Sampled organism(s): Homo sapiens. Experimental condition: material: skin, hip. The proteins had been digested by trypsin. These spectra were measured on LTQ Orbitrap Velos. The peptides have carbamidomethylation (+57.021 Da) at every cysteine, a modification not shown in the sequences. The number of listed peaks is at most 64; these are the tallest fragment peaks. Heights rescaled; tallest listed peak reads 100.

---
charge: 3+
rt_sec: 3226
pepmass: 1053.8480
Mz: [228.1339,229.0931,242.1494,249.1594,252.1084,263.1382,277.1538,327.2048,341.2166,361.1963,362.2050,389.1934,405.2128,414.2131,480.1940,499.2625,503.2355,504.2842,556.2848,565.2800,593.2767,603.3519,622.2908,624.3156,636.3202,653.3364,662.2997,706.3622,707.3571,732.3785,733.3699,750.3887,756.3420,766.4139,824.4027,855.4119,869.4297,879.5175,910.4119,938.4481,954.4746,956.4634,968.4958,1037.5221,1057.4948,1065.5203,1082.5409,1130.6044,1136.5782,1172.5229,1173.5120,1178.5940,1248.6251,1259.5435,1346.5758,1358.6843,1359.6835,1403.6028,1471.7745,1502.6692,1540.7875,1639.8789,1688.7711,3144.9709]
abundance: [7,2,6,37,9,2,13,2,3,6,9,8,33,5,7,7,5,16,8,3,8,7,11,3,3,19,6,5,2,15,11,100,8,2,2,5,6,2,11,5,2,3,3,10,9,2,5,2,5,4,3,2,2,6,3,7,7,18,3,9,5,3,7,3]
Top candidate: YIQVVYLHNNNISVVGSSDFCPPGHNTK (99%)
Modifications: only the fixed ones
Molecular formula: C140H211N39O43S
Calculated monoisotopic mass: 3158.5244 Da
Precursor error: -0.7 ppm
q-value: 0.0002
Protein: Decorin (DCN, P07585)
Species: Homo sapiens
Fragment ions: 228.13 is internal-QV | 229.09 is internal-NN | 242.15 is internal-IQ | 249.16 is a2+ | 252.11 is internal-HN | 263.14 is internal-VY | 277.15 is b2+ | 327.20 is internal-QVV | 341.22 is internal-IQV | 362.21 is y3+ | 389.19 is internal-PPGH | 405.21 is b3+ | 414.21 is internal-YLH | 480.19 is internal-HNNN | 499.26 is y4+ | 503.24 is internal-PPGHN | 504.28 is b4+ | 556.28 is y5+ | 603.35 is b5+ | 636.32 is y6-NH3+ | 653.34 is y6+ | 732.38 is y7-H2O+ | 733.37 is y7-NH3+ | 750.39 is y7+ | 766.41 is b6+ | 910.41 is y8+ | 1057.49 is y9+ | 1130.60 is b9+ | 1172.52 is y10+ | 1259.54 is y11+ | 1346.58 is y12+ | 1358.68 is b11+ | 1359.68 is b11+ iso1 | 1403.60 is y13+ | 1471.77 is b12+ | 1502.67 is y14+ | 1540.79 is b13-H2O+ | 1639.88 is b14-H2O+ | 1688.77 is y16+